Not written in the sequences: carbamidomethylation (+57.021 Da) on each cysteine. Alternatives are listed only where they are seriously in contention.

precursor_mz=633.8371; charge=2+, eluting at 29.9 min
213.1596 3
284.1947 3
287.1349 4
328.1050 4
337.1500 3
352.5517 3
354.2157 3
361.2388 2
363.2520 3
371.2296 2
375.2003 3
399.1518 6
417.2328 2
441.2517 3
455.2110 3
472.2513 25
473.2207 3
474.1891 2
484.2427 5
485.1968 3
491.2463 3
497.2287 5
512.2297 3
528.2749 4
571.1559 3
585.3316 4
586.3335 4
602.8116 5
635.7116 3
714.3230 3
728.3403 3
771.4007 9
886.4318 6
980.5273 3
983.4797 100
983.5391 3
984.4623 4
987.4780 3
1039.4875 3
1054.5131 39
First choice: VLAPDDALPAER [0.99]
Calculated monoisotopic mass: 1265.6616 Da
Cleavages seen: 7 of 11
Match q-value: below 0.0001
Protein: GntR-family transcriptional regulator (CCNA_00454, A0A0H3C5X5)
Protein's organism: Caulobacter vibrioides
Measured neutral mass: 1265.660 Da
Fragment assignments: y3+ (375.2003), y4+ (472.2513), y5+ (585.3316), y7+ (771.4007), y8+ (886.4318), y9+ (983.4797), y10+ (1054.5131), b2+ (213.1596), b3+ (284.1947), y2-NH3+ (287.1349), internal APDD (399.1518)

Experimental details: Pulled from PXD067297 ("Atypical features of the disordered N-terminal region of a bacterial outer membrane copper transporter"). The origin of the sample is Caulobacter vibrioides NA1000. Experimental condition: strain: NA1000; medium: PYE. The protease here was trypsin. Tandem mass spectra were obtained on timsTOF Pro.